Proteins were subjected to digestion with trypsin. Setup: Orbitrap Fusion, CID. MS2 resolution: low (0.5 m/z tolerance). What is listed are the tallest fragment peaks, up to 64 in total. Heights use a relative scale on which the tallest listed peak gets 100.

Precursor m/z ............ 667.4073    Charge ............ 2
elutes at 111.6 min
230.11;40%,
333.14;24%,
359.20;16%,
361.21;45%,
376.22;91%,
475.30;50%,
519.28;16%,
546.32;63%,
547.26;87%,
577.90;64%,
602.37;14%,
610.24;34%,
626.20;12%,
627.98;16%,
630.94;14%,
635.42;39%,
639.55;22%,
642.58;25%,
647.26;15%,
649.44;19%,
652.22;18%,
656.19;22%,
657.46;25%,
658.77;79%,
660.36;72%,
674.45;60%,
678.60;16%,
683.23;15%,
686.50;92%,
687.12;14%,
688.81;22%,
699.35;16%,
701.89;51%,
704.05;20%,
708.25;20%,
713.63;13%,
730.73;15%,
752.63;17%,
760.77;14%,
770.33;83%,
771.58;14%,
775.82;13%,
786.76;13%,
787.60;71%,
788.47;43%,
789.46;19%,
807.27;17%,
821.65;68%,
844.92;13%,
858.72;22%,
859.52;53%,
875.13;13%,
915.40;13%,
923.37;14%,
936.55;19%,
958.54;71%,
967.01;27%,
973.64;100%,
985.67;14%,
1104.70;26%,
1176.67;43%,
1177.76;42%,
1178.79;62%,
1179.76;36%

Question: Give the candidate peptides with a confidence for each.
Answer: [+229.1629]-MWIQAVK[+229.1629]
Certainty: almost certain, 99%
Lower-ranked matches: none close

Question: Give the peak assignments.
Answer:
376.22,y1+
475.30,y2+
546.32,y3+
674.45,y4+
787.60,y5+
973.64,y6+
361.21,b1+
547.26,b2+
660.36,b3+
859.52,b5+
958.54,b6+
359.20,y1-NH3+
657.46,y4-NH3+
333.14,a1+
519.28,a2+
658.77,precursor-H2O++

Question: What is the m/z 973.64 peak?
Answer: m/z 973.64 = y6+; the last 6 residues (WIQAVK), charge 1+.

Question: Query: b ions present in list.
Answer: b1, b2, b3, b5 and b6.